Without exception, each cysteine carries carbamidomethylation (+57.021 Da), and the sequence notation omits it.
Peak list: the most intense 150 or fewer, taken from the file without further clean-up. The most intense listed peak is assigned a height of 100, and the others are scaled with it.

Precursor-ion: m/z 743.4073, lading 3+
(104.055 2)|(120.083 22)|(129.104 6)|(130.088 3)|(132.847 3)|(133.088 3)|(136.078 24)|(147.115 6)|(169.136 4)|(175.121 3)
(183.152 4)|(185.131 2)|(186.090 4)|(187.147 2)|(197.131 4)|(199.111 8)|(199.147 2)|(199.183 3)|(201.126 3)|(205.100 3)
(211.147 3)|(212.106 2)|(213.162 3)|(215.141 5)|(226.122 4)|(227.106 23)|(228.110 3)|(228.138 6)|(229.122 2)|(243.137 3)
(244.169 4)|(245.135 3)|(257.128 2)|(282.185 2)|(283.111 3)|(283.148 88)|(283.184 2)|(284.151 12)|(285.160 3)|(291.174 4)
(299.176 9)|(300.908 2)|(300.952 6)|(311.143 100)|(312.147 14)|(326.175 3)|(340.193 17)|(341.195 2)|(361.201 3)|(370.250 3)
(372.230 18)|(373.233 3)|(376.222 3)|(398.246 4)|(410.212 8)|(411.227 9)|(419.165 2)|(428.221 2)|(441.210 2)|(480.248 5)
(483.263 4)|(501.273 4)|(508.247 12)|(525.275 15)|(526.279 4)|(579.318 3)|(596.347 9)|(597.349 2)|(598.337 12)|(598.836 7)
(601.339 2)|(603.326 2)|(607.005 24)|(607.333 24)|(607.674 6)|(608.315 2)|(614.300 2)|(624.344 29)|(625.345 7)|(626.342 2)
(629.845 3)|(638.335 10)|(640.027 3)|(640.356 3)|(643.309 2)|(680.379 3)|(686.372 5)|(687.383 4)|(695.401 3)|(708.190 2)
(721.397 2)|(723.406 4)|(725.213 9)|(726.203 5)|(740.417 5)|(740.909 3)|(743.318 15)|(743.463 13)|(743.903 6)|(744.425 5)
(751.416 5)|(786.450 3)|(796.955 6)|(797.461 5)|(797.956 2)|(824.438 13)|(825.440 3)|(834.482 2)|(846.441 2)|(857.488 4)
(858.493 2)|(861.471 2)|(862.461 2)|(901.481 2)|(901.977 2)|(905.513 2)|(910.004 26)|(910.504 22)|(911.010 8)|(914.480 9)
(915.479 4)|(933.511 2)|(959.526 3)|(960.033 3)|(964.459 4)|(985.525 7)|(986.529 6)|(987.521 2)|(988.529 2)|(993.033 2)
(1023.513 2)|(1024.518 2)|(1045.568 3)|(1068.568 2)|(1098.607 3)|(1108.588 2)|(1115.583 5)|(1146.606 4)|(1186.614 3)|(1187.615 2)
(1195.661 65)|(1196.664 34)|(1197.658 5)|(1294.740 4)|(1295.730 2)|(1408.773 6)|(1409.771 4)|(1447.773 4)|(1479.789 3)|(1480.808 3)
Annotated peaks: 120.083 F immonium, 129.104 y1-H2O, 130.088 y1-NH3, 136.078 Y immonium, 147.115 y1, 169.136 internal-VP-CO, 183.152 internal-PI-CO, 185.131 internal-LA, 186.090 internal-AN, 197.131 internal-VP, 199.111 internal-PE-CO, 211.147 internal-PI, 215.141 internal-EL-CO, 226.122 internal-PQ, 227.106 internal-PE, 228.110 internal-PE iso1, 243.137 internal-EL, 282.185 internal-PIA, 283.148 a2, 284.151 a2 iso1, 285.160 internal-ANV, 299.176 internal-LAN, 311.143 b2, 312.147 b2 iso1, 326.175 internal-VPE, 340.193 internal-PEL, 341.195 internal-PEL iso1, 372.230 y3, 373.233 y3 iso1, 398.246 internal-LANV, 410.212 b3, 411.227 internal-PELA, 428.221 internal-ELAN, 483.263 y4-H2O, 501.273 y4, 525.275 internal-PELAN, 526.279 internal-PELAN iso1, 598.337 y10^2+, 598.836 y10^2+ iso1, 607.005 y16^3+, 624.344 internal-PELANV, 625.345 internal-PELANV iso1, 626.342 internal-PELANV iso2, 638.335 y5, 640.027 y17^3+, 640.356 y17^3+ iso1, 695.401 internal-PIAYLH, 740.417 y13^2+, 751.416 y6, 796.955 y14^2+, 797.461 y14^2+ iso1, 797.956 y14^2+ iso2, 861.471 y15^2+, 901.481 y16-NH3^2+, 901.977 y16-NH3^2+ iso1, 910.004 y16^2+, 910.504 y16^2+ iso1, 911.010 y16^2+ iso2, 914.480 y7, 915.479 y7 iso1, 959.526 y17^2+, 960.033 y17^2+ iso1, 985.525 y8, 986.529 y8 iso1, 1098.607 y9, 1195.661 y10, 1196.664 y10 iso1, 1197.658 y10 iso2, 1294.740 y11, 1408.773 y12, 1409.771 y12 iso1, 1479.789 y13
Possible peptides:
1) FYVPELANVPIAYLHEPQK (99%)
PTMs: none | Chemical formula: C107H158N24O28 | Bond coverage: 16 of 18 | Stretches of unproven order: F1-Y2, P17-Q18

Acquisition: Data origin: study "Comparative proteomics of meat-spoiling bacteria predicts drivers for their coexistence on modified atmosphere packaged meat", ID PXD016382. Recorded for this sample: material: bacterial cells; medium: meat simulation medium; time: exponential growth phase. Cleaved with trypsin. Run on Q Exactive HF-X, fragmented with HCD.